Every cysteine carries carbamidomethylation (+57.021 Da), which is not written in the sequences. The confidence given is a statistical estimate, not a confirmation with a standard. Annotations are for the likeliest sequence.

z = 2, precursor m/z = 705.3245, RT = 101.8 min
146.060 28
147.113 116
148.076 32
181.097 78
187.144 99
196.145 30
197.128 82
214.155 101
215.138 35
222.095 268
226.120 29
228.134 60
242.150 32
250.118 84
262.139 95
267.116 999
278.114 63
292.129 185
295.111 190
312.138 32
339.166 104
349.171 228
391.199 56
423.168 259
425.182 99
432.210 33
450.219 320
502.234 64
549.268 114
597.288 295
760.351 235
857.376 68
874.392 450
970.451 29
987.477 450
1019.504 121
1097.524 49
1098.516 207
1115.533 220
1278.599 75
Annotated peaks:
| m/z | ion |
|---|---|
| 147.11 | y1 |
| 262.14 | y2 |
| 349.17 | y3 |
| 450.22 | y4 |
| 597.29 | y5 |
| 760.35 | y6 |
| 874.39 | y7 |
| 987.48 | y8 |
| 1115.53 | y9 |
| 1278.60 | y10 |
| 295.11 | b2 |
| 423.17 | b3 |
| 432.21 | y4-H2O |
| 970.45 | y8-NH3 |
| 1097.52 | y9-H2O |
| 1098.52 | y9-NH3 |
| 549.27 | y9-H2O²⁺ |
| 267.12 | a2 |
| 214.16 | QI-CO internal |
| 228.13 | IN internal |
| 242.15 | QI internal |
| 250.12 | NY-CO internal |
| 278.11 | NY internal |
| 292.13 | YQ internal |
| 391.20 | INY internal |
| 425.18 | NYF internal |
Possible peptides:
  MYQINYFTSDK, 99%
Modified residues: none; Chemical formula: C64H92N14O20S; Calculated mass: 1408.6333 Da; Intensity explained: 83%; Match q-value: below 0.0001; Neutral mass: 1408.634 Da; Residues the ladder does not order: none

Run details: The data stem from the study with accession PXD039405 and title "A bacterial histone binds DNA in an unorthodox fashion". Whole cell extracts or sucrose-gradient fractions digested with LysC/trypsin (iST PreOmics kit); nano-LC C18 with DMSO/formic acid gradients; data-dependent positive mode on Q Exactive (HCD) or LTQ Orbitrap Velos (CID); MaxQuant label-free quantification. Recorded for this sample: organism: Bdellovibrio bacteriovorus; material: cells; extract: whole cell extract; method: Q Exactive, HCD, 120 min gradient. The enzyme used for digestion was trypsin. The data were collected using HCD fragmentation.